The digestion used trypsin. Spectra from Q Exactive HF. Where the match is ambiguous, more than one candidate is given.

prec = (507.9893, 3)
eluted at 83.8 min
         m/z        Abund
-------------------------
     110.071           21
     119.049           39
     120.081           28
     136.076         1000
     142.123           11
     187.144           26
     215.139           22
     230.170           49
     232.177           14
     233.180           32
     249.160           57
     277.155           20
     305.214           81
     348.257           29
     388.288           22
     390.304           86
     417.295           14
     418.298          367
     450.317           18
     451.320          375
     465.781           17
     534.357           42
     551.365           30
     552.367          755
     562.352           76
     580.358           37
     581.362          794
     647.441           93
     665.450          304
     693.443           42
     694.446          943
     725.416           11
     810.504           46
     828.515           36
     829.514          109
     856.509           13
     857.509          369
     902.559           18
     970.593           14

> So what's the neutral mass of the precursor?
Neutral mass = 3 × (m/z − 1.00728) = 1520.946 Da.

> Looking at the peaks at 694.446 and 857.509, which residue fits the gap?
Measured gap 163.063 versus residue mass 163.063: a match to tyrosine (Y).

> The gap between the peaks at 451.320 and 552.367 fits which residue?
The step is 101.047; threonine (T) has residue mass 101.048 and matches it.

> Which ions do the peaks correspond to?
451.320	y1
552.367	y2
665.450	y3
828.515	y4
418.298	b1
581.362	b2
694.446	b3
857.509	b4
970.593	b5
534.357	y2-H2O
647.441	y3-H2O
810.504	y4-H2O
390.304	a1
829.514	a4
187.144	internal LT-CO
215.139	internal LT
249.160	internal YL-CO
277.155	internal YL
136.076	imm Y
305.214	whole tag

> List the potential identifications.
[TMTpro]-IYLYLTK[TMTpro] (firm, 99%)

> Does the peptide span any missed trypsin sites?
Missed cleavages: none.